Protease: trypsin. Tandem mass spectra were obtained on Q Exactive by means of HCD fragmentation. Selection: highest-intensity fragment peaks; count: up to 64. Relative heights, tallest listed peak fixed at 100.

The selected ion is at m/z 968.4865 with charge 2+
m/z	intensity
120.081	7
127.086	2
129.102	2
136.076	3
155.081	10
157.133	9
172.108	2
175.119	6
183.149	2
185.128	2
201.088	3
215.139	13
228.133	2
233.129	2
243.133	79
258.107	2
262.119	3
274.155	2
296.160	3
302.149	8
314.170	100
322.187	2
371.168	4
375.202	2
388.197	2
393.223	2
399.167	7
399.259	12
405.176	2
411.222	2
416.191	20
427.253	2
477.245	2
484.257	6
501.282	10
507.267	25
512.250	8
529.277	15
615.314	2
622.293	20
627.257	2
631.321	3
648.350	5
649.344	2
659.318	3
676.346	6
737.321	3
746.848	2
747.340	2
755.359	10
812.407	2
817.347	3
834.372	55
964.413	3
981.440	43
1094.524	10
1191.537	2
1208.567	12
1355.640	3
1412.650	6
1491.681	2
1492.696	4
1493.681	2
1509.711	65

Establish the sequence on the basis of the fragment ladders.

Precursor (2+) at m/z 968.4865: neutral mass 1934.958 Da.

y-ion series, C-terminus onward, starting at 19.018 (water plus a proton):
y1 175.119: +156.101 = R
y2 322.187: +147.068 = F
y3 393.223: +71.036 = A
y4 507.267: +114.044 = N
y5 622.293: +115.026 = D
y6 737.321: +115.028 = D
y7 834.372: +97.051 = P
y8 981.440: +147.068 = F
y9 1094.524: +113.084 = L/I
y10 1208.567: +114.043 = N
y11 1355.640: +147.073 = F
y12 1412.650: +57.010 = G
y13 1509.711: +97.061 = P
Delta mass, final y ion to intact peptide (MH+): 426.25 = residues left unassigned

The b ladder begins at 1.007 (a proton) and is read from the N-terminus:
b2 243.133: +242.126 = a gap that fits E + L/I, or K + N (order open)
b3 314.170: +71.037 = A
b4 427.253: +113.083 = L/I

From these steps alone: [242.126 Da]ALPGFNLFPDDNAFR. Any L could be I.

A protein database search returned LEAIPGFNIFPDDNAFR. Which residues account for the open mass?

Gap 242.126 -> LE (242.127)
Peptide mass: 1934.953 Da (calculated).

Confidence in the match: confident
Labelled peaks:
314.17  b3
243.13  b2
1509.71  y13
834.37  y7
981.44  y8
507.27  y4
416.19  internal PGFN
622.29  y5
529.28  internal PGFNI
215.14  a2
399.26  a4
1208.57  y10
155.08  internal PG
755.36  y13++
1094.52  y9
157.13  internal AI-CO
302.15  internal PGF
120.08  immonium F
175.12  y1
676.35  internal PGFNIF
1412.65  y12
1492.70  y13-NH3
1355.64  y11
201.09  internal EA
262.12  internal FN
296.16  b3-H2O
964.41  y8-NH3
817.35  y7-NH3
737.32  y6
427.25  b4
411.22  internal EAIP
1191.54  y10-NH3
375.20  internal FNI
746.85  y13-NH3++
228.13  internal NI
393.22  y3
322.19  y2
127.09  internal PG-CO
185.13  internal AI